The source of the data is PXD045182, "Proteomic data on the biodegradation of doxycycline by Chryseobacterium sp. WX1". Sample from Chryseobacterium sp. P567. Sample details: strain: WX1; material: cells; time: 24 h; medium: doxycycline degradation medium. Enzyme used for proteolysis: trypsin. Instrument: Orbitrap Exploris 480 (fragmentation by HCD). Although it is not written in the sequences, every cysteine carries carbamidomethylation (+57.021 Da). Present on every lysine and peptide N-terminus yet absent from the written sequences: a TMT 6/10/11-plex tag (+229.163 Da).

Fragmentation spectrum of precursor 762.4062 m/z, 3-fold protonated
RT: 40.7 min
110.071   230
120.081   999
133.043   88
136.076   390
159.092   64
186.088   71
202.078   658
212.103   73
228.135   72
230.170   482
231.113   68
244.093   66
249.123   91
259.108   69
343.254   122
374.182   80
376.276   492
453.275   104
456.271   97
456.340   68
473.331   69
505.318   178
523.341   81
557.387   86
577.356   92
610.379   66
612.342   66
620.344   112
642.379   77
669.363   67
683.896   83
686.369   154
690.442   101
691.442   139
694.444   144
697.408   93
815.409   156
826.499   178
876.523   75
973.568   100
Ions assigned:
ion	m/z
y1+	376.28
y2+	505.32
y3+	620.34
b1+	343.25
b2+	456.34
b8+	826.50
b9+	973.57
int GGA	186.09
int IGG	228.14
immonium F	120.08
immonium C(cam)	133.04
cleaved tag	230.17
Match: IIGGGAAGFFCASNLDEK [0.85]; alternatively other [0.15]
Modified residues: only the fixed ones
Molecular formula: C96[13C]8H163N23[15N]2O30S
Monoisotopic mass: 2284.1927 Da
Precursor error: +1.8 ppm
Bonds covered: 7 of 17
Measured neutral mass: 2284.197 Da
Specificity: one end was not made by the enzyme
Stretches of unproven order: G3-G8, F10-L15